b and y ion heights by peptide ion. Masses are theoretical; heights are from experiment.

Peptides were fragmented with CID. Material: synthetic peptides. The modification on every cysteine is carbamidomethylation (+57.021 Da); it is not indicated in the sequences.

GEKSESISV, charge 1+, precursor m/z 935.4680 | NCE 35
pico 315.166 intens. 15 [b3],
pico 318.202 intens. 2 [y3],
pico 402.198 intens. 33 [b4],
pico 405.234 intens. 4 [y4],
pico 531.241 intens. 146 [b5],
pico 534.277 intens. 5 [y5],
pico 618.273 intens. 101 [b6],
pico 621.309 intens. 23 [y6],
pico 731.357 intens. 1000 [b7],
pico 749.404 intens. 134 [y7],
pico 818.389 intens. 313 [b8],
pico 878.447 intens. 3 [y8]

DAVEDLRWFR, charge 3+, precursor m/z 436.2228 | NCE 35
pico 175.119 intens. 1 [y1],
pico 187.071 intens. 160 [b2],
pico 254.637 intens. 2 [y3^2],
pico 286.140 intens. 76 [b3],
pico 322.187 intens. 4 [y2],
pico 332.688 intens. 9 [y4^2],
pico 389.230 intens. 230 [y5^2],
pico 400.201 intens. 9 [b7^2],
pico 415.182 intens. 11 [b4],
pico 446.743 intens. 87 [y6^2],
pico 508.267 intens. 22 [y3],
pico 511.264 intens. 653 [y7^2],
pico 530.209 intens. 40 [b5],
pico 560.799 intens. 1000 [y8^2],
pico 566.775 intens. 1 [b9^2],
pico 596.317 intens. 13 [y9^2],
pico 643.293 intens. 1 [b6],
pico 664.368 intens. 1 [y4],
pico 777.452 intens. 1 [y5],
pico 799.394 intens. 1 [b7]

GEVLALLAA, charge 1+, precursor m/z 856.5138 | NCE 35
pico 274.176 intens. 1 [y3],
pico 286.140 intens. 3 [b3],
pico 387.260 intens. 3 [y4],
pico 399.224 intens. 8 [b4],
pico 458.297 intens. 5 [y5],
pico 470.261 intens. 23 [b5],
pico 571.381 intens. 8 [y6],
pico 583.345 intens. 160 [b6],
pico 670.450 intens. 3 [y7],
pico 696.429 intens. 530 [b7],
pico 767.466 intens. 1000 [b8]

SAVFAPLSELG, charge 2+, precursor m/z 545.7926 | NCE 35
pico 189.123 intens. 57 [y2],
pico 258.145 intens. 75 [b3],
pico 318.166 intens. 20 [y3],
pico 405.198 intens. 347 [y4],
pico 405.213 intens. 347 [b4],
pico 476.250 intens. 768 [b5],
pico 518.282 intens. 471 [y5],
pico 573.303 intens. 31 [b6],
pico 615.335 intens. 1000 [y6],
pico 686.372 intens. 522 [y7],
pico 686.387 intens. 522 [b7],
pico 773.419 intens. 28 [b8],
pico 833.440 intens. 72 [y8],
pico 902.462 intens. 319 [b9],
pico 932.509 intens. 7 [y9],
pico 1015.546 intens. 5 [b10]

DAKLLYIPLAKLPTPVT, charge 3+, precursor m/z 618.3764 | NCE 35
pico 187.071 intens. 2 [b2],
pico 219.134 intens. 8 [y2],
pico 271.171 intens. 1 [b5^2],
pico 315.166 intens. 6 [b3],
pico 316.187 intens. 88 [y3],
pico 352.703 intens. 13 [b6^2],
pico 378.237 intens. 3 [y7^2],
pico 409.245 intens. 73 [b7^2],
pico 417.234 intens. 19 [y4],
pico 428.250 intens. 8 [b4],
pico 457.771 intens. 264 [b8^2],
pico 470.297 intens. 8 [y9^2],
pico 514.287 intens. 235 [y5],
pico 514.313 intens. 235 [b9^2],
pico 541.334 intens. 41 [b5],
pico 575.366 intens. 52 [y11^2],
pico 627.371 intens. 41 [y6],
pico 656.897 intens. 17 [y12^2],
pico 670.421 intens. 230 [b12^2],
pico 704.398 intens. 262 [b6],
pico 713.439 intens. 8 [y13^2],
pico 718.947 intens. 31 [b13^2],
pico 755.466 intens. 139 [y7],
pico 769.471 intens. 429 [b14^2],
pico 769.981 intens. 534 [y14^2],
pico 817.482 intens. 1000 [b7],
pico 826.503 intens. 179 [y8],
pico 867.532 intens. 481 [b16^2],
pico 869.547 intens. 27 [y16^2],
pico 914.535 intens. 8 [b8],
pico 939.587 intens. 46 [y9],
pico 1027.619 intens. 13 [b9],
pico 1036.640 intens. 165 [y10],
pico 1098.656 intens. 16 [b10],
pico 1149.724 intens. 1 [y11],
pico 1226.751 intens. 1 [b11],
pico 1339.835 intens. 1 [b12],
pico 1436.888 intens. 1 [b13]

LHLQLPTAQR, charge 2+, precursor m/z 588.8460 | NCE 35
pico 175.119 intens. 26 [y1],
pico 251.150 intens. 543 [b2],
pico 303.178 intens. 35 [y2],
pico 303.192 intens. 35 [b5^2],
pico 343.203 intens. 13 [y6^2],
pico 351.719 intens. 1 [b6^2],
pico 364.234 intens. 343 [b3],
pico 374.215 intens. 34 [y3],
pico 402.242 intens. 32 [b7^2],
pico 407.233 intens. 55 [y7^2],
pico 463.775 intens. 8 [y8^2],
pico 475.262 intens. 65 [y4],
pico 492.293 intens. 198 [b4],
pico 501.790 intens. 13 [b9^2],
pico 532.304 intens. 343 [y9^2],
pico 572.315 intens. 918 [y5],
pico 605.377 intens. 331 [b5],
pico 685.399 intens. 299 [y6],
pico 702.430 intens. 22 [b6],
pico 803.477 intens. 15 [b7],
pico 813.458 intens. 500 [y7],
pico 874.515 intens. 19 [b8],
pico 926.542 intens. 1000 [y8],
pico 1002.573 intens. 45 [b9],
pico 1063.601 intens. 1 [y9]